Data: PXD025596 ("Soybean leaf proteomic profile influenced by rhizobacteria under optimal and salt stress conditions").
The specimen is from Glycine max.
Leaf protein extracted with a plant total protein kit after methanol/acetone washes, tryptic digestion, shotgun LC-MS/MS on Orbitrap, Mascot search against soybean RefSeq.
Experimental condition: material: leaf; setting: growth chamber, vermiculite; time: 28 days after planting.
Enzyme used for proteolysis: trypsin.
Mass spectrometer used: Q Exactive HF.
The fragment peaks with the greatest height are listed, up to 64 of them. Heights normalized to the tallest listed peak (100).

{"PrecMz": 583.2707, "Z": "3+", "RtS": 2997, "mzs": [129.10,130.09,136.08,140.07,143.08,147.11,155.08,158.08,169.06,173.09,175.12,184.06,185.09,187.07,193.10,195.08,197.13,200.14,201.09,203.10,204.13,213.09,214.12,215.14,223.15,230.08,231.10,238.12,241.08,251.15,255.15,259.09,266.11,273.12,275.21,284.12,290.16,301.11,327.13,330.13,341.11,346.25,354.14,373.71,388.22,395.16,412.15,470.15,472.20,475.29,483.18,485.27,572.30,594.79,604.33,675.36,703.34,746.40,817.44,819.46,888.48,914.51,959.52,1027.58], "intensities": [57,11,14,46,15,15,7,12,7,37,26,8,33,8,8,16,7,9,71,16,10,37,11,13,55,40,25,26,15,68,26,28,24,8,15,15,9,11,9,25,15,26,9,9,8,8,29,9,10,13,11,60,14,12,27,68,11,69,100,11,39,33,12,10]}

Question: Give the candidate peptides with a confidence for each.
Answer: ETAEEGGDAAAAAEEAKK (confident, 99%)

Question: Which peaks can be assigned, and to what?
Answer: 129.10 is y1-H2O, 130.09 is y1-NH3, 147.11 is y1, 203.10 is a2, 213.09 is b2-H2O, 214.12 is int. AAA, 230.08 is int. GGD, 231.10 is b2, 275.21 is y2, 284.12 is b3-H2O, 301.11 is int. GGDA, 330.13 is int. AEE, 346.25 is y3, 373.71 is y7++, 475.29 is y4, 594.79 is y13++, 604.33 is y5, 675.36 is y6, 746.40 is y7, 817.44 is y8, 888.48 is y9, 959.52 is y10
Likely also present: HLTIQSPPSGK, 2+, precursor 582.82. Ions: 204.13 is y2, 251.15 is b2, 388.22 is y4, 485.27 is y5, 572.30 is y6, 1027.58 is y10